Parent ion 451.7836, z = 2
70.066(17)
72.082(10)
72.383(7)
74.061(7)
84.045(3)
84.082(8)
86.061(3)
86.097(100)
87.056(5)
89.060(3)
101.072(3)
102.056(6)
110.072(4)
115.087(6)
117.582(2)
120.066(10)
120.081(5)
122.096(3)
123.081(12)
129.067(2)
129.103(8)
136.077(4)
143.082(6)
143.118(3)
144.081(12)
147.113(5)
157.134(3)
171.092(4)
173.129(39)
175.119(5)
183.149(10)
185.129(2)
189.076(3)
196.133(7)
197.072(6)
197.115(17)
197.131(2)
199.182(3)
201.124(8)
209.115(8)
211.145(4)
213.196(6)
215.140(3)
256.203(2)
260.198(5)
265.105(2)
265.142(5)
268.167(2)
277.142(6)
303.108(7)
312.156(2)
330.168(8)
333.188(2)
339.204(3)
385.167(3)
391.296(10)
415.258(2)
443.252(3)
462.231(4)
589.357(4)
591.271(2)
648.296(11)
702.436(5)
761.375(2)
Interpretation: SLITDLLK (0.98)
Mods: none
Chemical formula: C41H75N9O13
Precursor error: +4.7 ppm
Share of listed intensity explained: 43%
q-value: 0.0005
Species: Nitrospira moscoviensis
Peak identities: 74.061 [immonium T] | 84.082 [immonium K-NH3] | 86.097 [immonium L/I] | 129.103 [y1-H2O] | 147.113 [y1] | 173.129 [a2] | 201.124 [b2] | 260.198 [y2] | 312.156 [int(ITD-H2O)] | 330.168 [int(ITD)] | 415.258 [b4] | 443.252 [int(LITD)] | 589.357 [y5] | 702.436 [y6]

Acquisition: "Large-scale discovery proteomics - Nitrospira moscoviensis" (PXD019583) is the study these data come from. Sample origin: Nitrospira moscoviensis. Sample details: strain: M-1; genome: NZ_CP011801.1; material: cells; medium: NOB mineral salts medium with nitrite; setting: membrane bioreactor, steady state; extract: membrane protein fraction (DDM solubilised). enzyme=trypsin. Run on Q Exactive.